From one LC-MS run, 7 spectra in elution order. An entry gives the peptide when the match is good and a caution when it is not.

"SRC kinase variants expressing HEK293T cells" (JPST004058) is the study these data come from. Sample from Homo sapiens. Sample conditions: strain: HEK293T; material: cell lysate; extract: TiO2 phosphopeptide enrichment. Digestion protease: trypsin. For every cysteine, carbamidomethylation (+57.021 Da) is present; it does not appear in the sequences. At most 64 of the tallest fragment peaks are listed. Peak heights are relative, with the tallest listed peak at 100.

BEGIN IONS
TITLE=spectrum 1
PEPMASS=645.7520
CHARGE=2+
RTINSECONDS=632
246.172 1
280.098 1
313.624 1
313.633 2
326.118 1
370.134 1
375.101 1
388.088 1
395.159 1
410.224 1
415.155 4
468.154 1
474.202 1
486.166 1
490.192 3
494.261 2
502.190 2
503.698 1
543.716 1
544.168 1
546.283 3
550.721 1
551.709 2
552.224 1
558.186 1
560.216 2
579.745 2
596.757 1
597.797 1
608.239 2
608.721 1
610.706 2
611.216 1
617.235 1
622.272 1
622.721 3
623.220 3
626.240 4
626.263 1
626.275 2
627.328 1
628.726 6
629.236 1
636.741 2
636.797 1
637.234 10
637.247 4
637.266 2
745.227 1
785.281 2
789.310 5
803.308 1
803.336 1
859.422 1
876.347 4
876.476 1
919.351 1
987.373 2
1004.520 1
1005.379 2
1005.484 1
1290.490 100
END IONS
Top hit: GNNESYHY(ph)AR (highly likely); or GNNESY(ph)HYAR (less likely)
Localization is not certain.
Modifications: phosphorylation on Y8
Precursor error: +5.3 ppm
Bond coverage: 6 of 9
Organism: Homo sapiens
Measured neutral mass: 1289.489 Da
Peak assignments, assuming the first:
mz,ion
395.159,y5++
415.155,b4
502.190,b5
551.709,y8-NH3++
560.216,y8++
596.757,precursor-H3PO4++
608.239,y9-H2O++
608.721,y9-NH3++
617.235,y9++
626.240,y4
636.741,precursor-H2O++
637.234,precursor-NH3++
785.281,b7-NH3
789.310,y5
876.347,y6
987.373,y7-H2O
1005.379,y7
1290.490,precursor

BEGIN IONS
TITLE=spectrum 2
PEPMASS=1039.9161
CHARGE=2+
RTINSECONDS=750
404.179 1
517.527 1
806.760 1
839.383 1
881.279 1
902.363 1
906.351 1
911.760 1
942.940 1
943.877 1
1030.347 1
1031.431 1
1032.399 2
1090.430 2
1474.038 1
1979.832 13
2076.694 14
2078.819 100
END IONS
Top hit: S(ph)QIRSRT(ph)PSASNDDQQE (less likely); or SQIRS(ph)RT(ph)PSASNDDQQE (less likely); or S(ph)QIRS(ph)RTPSASNDDQQE (less likely)
Localization is not certain.
Organism: Homo sapiens
Measured neutral mass: 2077.818 Da
Peak assignments, assuming the first:
mz,ion
404.179,y3
902.363,b15++
906.351,y8
1090.430,y10
2078.819,precursor

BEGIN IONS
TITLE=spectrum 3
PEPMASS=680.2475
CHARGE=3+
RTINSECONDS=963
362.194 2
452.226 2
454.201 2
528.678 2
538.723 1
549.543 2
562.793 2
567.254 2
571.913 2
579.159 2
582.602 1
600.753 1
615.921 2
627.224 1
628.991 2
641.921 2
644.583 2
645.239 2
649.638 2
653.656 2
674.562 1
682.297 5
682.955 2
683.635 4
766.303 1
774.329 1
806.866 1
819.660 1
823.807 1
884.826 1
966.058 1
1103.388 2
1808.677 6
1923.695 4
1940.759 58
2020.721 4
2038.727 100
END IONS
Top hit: DDYPS(ph)RGYS(ph)DRDGYGR (less likely); or DDYPSRGY(ph)S(ph)DRDGYGR (less likely); or DDY(ph)PSRGYS(ph)DRDGYGR (less likely); or DDYPS(ph)RGY(ph)SDRDGYGR (less likely)
Localization is not certain.
Organism: Homo sapiens
Measured neutral mass: 2037.721 Da
Peak assignments, assuming the first:
mz,ion
452.226,y4
454.201,y8-H3PO4++
567.254,y5
674.562,precursor-NH3+++
774.329,y13-H3PO4++
1103.388,b9-H3PO4
1808.677,y14
1923.695,y15
2038.727,precursor

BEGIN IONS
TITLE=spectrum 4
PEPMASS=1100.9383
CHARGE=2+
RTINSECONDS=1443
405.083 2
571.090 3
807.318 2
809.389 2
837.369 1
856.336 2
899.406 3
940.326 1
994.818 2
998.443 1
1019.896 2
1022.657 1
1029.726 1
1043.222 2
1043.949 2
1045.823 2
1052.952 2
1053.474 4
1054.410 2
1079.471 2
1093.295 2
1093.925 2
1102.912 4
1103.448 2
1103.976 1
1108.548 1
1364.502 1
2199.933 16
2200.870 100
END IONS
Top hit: LSSSDRYS(ph)DASDDSFSEPR (less likely); or LSSSDRY(ph)SDASDDSFSEPR (less likely); or LSSSDRYSDAS(ph)DDSFSEPR (less likely)
Localization is not certain.
Measured neutral mass: 2199.862 Da
Peak assignments, assuming the first:
mz,ion
809.389,b7
837.369,y7
856.336,y14++
1364.502,b12
2200.870,precursor

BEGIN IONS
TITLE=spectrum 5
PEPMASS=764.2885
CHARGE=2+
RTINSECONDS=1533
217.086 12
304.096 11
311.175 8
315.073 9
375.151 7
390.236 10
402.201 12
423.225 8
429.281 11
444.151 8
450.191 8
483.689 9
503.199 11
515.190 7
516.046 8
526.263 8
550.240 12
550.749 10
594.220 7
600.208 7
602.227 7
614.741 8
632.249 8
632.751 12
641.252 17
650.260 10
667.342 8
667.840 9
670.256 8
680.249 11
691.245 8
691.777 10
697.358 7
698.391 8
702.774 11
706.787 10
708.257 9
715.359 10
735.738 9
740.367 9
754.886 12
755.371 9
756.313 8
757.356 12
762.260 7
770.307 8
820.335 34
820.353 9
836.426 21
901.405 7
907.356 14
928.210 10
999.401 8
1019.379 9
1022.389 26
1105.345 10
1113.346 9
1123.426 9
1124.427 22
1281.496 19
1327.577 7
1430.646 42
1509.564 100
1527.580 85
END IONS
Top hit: DMGTTDSGPY(ph)FEK (almost certain)
Modifications: phosphorylation on Y10
Precursor error: -0.8 ppm
Bond coverage: 8 of 12
Organism: Homo sapiens
Measured neutral mass: 1526.562 Da
Peak assignments:
mz,ion
304.096,b3
375.151,int(GTTD)
423.225,y3
632.249,y11-H2O++
632.751,y11-NH3++
641.252,y11++
706.787,y12++
708.257,b7
820.335,y6
907.356,y7
1022.389,y8
1105.345,b10
1123.426,y9
1281.496,y11
1527.580,precursor

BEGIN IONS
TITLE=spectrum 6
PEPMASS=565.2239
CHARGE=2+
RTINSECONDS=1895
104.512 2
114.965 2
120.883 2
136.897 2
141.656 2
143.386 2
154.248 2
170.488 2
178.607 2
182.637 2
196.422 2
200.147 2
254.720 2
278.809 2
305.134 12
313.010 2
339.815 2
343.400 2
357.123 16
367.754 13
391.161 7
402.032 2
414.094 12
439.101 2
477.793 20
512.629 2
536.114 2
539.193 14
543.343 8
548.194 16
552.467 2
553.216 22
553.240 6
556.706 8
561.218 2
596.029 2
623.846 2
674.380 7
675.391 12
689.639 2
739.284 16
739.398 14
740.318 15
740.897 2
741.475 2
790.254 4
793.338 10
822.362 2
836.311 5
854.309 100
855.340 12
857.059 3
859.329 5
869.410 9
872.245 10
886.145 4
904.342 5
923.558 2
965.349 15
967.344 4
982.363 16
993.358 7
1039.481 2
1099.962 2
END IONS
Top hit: FQDWY(ph)YK (more likely than not); or FQDWYY(ph)K (less likely)
Localization is not certain.
Organism: Homo sapiens
Measured neutral mass: 1128.433 Da
Peak assignments, assuming the first:
mz,ion
391.161,b3
556.706,precursor-NH3++
739.284,y4
854.309,y5
965.349,y6-NH3
982.363,y6

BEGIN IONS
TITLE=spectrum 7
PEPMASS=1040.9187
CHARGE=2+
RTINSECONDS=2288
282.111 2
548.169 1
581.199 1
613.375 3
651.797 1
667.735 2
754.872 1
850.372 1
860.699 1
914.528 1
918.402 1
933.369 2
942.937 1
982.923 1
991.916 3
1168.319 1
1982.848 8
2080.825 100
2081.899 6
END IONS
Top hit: SQSSHS(ph)Y(ph)DDSTLPLIDR (less likely); or SQSS(ph)HSY(ph)DDSTLPLIDR (less likely); or SQS(ph)SHSY(ph)DDSTLPLIDR (less likely)
Localization is not certain.
Measured neutral mass: 2079.823 Da
Peak assignments, assuming the first:
mz,ion
613.375,y5
914.528,y8
933.369,y15++
991.916,precursor-H3PO4++
2080.825,precursor